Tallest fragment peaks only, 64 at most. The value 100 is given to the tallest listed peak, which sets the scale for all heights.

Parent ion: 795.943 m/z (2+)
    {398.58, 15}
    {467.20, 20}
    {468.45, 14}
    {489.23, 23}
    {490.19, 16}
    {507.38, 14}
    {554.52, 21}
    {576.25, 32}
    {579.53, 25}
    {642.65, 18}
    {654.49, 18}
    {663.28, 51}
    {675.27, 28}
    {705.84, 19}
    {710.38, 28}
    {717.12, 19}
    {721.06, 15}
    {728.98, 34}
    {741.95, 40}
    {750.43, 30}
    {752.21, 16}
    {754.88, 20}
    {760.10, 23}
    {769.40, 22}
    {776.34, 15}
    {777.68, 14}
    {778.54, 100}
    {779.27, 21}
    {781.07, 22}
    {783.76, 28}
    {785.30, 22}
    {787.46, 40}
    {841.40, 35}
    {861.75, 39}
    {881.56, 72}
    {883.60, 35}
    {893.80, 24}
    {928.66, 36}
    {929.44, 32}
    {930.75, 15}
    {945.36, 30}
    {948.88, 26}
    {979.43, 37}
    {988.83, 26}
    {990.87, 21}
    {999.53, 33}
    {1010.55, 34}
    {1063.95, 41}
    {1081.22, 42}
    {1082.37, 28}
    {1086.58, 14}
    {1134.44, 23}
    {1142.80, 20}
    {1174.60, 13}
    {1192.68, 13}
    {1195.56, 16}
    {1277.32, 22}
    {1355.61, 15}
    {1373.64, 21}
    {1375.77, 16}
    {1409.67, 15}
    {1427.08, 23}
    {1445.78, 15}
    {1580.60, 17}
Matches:
1. GLLLLAEMSSSGTLAK (99%)
Cleavages seen: 9 of 15 | From protein: Uridine 5'-monophosphate synthase (KP509_27G060200, A0A8T2RIA9) | Protein positions: 354-369 | Organism: Ceratopteris richardii | Precursor neutral mass: 1589.871 Da | Order not shown by the fragments: G1-L3, G12-L14, A15-K16
Peaks accounted for: 489.23: y5 | 576.25: y6 | 663.28: y7 | 750.43: y8 | 881.56: y9 | 1010.55: y10 | 1081.22: y11 | 654.49: y13^2+ | 710.38: b7 | 841.40: b8 | 928.66: b9 | 1373.64: b14 | 1355.61: b14-H2O | 1082.37: y11 M+1

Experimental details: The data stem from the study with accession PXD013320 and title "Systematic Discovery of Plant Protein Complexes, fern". Organism(s): Ceratopteris richardii. Native protein complexes of fern (Ceratopteris richardii) frond extract were separated by size exclusion chromatography to profile co-fractionating proteins. Runs are consecutive fractions of a single separation, with no treatment comparison. Recorded for this sample: run type: fraction series; material: frond extract; extract: native extract, size exclusion chromatography. enzyme=trypsin. Source instrument: Orbitrap Fusion. Fragment m/z values are accurate only to about 0.5.